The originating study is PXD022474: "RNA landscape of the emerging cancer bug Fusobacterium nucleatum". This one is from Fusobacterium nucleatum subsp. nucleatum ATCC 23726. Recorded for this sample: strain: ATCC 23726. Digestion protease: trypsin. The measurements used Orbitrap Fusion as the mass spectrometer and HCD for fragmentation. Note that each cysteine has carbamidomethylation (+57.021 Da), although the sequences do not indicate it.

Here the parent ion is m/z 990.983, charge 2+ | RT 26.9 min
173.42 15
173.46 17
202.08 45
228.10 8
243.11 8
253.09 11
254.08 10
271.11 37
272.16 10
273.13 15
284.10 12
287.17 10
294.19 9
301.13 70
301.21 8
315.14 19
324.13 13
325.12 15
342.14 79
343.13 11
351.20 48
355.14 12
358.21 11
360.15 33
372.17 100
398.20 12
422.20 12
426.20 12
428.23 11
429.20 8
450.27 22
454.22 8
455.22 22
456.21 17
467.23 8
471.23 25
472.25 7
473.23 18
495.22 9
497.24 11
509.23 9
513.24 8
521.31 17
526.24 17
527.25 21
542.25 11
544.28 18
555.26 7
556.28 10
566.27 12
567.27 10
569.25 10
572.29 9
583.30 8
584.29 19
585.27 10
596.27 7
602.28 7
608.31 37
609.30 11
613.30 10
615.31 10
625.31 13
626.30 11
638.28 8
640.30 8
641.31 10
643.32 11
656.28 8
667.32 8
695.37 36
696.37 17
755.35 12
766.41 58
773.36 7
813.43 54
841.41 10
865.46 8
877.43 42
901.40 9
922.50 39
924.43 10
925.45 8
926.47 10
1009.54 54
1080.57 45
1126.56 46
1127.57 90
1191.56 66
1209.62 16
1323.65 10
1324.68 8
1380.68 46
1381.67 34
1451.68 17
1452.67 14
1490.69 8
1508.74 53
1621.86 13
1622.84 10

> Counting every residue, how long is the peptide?
The peptide has 22 residues.

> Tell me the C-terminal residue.
K, that is, lysine.

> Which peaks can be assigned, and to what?
294.19 y2
351.20 y3
450.27 y4
521.31 y5
695.37 y7
766.41 y8
922.50 y10
1009.54 y11
1080.57 y12
1209.62 y13
1323.65 y14
1380.68 y15
1508.74 y17
202.08 b2
360.15 b4
473.23 b5
901.40 b10
925.45 y21-NH3^2
271.11 b3-H2O
342.14 b4-H2O
455.22 b5-H2O
456.21 b5-NH3
513.24 b6-NH3
640.30 b8-H2O
243.11 internal-AGN
272.16 internal-SAL

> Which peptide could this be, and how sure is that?
NSSALGAGNEASGVASSAVGFK
Match probability: 0.99

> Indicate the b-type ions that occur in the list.
b2, b4, b5 and b10.

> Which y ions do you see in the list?
y2, y3, y4, y5, y7, y8, y10, y11, y12, y13, y14, y15 and y17.